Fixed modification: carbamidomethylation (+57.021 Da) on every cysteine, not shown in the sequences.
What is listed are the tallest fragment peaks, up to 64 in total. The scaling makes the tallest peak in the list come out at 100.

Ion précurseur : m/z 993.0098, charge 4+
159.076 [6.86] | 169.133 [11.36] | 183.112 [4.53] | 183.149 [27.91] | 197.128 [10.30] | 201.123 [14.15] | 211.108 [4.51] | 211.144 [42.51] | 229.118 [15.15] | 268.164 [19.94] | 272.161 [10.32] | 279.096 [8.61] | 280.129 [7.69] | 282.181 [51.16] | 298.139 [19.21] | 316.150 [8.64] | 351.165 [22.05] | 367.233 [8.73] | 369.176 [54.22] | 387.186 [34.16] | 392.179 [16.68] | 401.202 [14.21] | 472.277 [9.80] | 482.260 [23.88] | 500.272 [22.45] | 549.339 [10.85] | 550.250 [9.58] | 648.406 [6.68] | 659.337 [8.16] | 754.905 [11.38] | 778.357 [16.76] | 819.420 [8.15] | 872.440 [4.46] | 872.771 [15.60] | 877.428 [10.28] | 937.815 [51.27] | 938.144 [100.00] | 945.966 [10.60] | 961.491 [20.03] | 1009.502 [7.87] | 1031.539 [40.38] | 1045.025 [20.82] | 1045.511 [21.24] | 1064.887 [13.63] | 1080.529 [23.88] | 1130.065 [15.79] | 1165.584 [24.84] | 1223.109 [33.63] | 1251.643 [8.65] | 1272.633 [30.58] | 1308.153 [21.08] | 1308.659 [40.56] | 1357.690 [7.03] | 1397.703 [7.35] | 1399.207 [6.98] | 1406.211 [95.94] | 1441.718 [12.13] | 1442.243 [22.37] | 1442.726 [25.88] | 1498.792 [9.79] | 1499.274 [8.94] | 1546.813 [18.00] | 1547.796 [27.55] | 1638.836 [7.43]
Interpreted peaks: [(1251.643, "y12"), (754.905, "y14^2+ +TR"), (819.420, "y15^2+ +E"), (1009.502, "y18^2+ +QHD"), (1045.025, "y19^2+ +A"), (1080.529, "y20^2+ +A"), (1130.065, "y21^2+ +V"), (1165.584, "y22^2+ +A"), (1223.109, "y23^2+ +D"), (1272.633, "y24^2+ +V"), (1308.153, "y25^2+ +A"), (872.440, "y25^3+"), (1357.690, "y26^2+ +V"), (1406.211, "y27^2+ +P"), (937.815, "y27^3+"), (1441.718, "y28^2+ +A"), (961.491, "y28^3+"), (1546.813, "y30^2+ +PL"), (1031.539, "y30^3+"), (229.118, "b2 +EV"), (316.150, "b3 +S"), (387.186, "b4 +A"), (500.272, "b5 +I"), (778.357, "b7 +YD"), (877.428, "b8 +V"), (1397.703, "y27-17^2+"), (211.108, "b2-18"), (298.139, "b3-18"), (369.176, "b4-18"), (482.260, "b5-18"), (1399.207, "b27-18^2+"), (201.123, "a2"), (472.277, "a5"), (159.076, "int SA"), (169.133, "int VP-28"), (183.149, "int PL-28"), (197.128, "int VP"), (211.144, "int PL"), (268.164, "int APV"), (272.161, "int SAI"), (279.096, "int YD"), (282.181, "int PLA"), (367.233, "int PVAV"), (392.179, "int IYD"), (549.339, "int PLAPVA"), (938.144, "y27^3+ iso1"), (1308.659, "y25^2+ iso1")]
Suggested sequence: EVSAIYDVPLAPVAVDAVAAQHDETRPVELAAPAACPR (prob. 0.99)
Modified residues: only the fixed ones
Precursor error: -0.0 ppm
Explained intensity: 82%
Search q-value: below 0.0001
Precursor neutral mass: 3968.010 Da
Stretches of unproven order: E1-V2, Y6-D7, P9-L10, Q21-D23, T25-R26, P27-R38

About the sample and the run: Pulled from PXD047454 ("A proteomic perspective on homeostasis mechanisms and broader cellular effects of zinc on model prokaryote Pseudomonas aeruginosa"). Organism(s): Pseudomonas aeruginosa PAO1. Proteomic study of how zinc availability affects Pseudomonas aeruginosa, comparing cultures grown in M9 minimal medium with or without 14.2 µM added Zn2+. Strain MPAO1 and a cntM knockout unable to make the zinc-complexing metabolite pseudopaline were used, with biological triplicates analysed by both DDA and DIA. The sample: material: cells; medium: M9 minimal medium; time: 16 h (mid-log phase). Digested with trypsin. Spectra from Q Exactive.